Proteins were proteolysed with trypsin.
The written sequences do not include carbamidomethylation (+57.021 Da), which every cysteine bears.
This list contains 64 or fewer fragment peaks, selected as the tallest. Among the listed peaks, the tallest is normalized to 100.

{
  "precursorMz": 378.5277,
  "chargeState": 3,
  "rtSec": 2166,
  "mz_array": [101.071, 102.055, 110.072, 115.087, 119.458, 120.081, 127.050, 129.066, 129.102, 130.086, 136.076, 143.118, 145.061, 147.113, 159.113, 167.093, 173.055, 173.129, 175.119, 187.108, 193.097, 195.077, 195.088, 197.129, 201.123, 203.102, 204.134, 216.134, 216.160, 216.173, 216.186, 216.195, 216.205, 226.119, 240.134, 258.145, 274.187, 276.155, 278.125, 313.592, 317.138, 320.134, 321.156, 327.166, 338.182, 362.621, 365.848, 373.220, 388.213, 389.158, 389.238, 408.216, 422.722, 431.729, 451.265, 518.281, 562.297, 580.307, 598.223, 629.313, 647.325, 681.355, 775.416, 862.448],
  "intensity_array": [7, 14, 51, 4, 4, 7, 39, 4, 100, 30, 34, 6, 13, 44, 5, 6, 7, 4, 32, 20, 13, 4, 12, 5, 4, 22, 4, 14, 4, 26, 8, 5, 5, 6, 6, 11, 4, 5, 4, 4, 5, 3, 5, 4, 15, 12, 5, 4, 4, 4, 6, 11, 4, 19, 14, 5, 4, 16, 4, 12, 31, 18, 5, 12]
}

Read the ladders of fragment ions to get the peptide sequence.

The uncharged mass of the precursor at m/z 378.5277 (3+) is 1132.561 Da.

y series, reading in from the C-terminus, initial value water plus a proton (19.018):
y1 147.113: +128.095 = K
y2 276.155: +129.042 = E
y3 389.238: +113.083 = L/I
y4 518.281: +129.043 = E
y5 647.325: +129.044 = E
y6 775.416: +128.091 = K
y7 862.448: +87.032 = S
Last y ion to whole peptide (MH+): 271.12 = a gap, perhaps D + R

So far the sequence reads [271.12]SKEELEK, with masses in place of the unread parts. Leu and Ile weigh the same, so both are written L.

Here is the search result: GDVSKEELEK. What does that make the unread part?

271.12 Da is GDV, whose residues add up to 271.117.
The whole peptide comes to 1132.561 Da, against 1132.561 measured.

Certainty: 99%
Assigned peaks: 147.113 y1, 276.155 y2, 389.238 y3, 518.281 y4, 647.325 y5, 775.416 y6, 388.213 y6++, 862.448 y7, 431.729 y7++, 173.055 b2, 129.102 y1-H2O, 130.086 y1-NH3, 258.145 y2-H2O, 629.313 y5-H2O, 422.722 y7-H2O++, 145.061 a2, 102.055 E immonium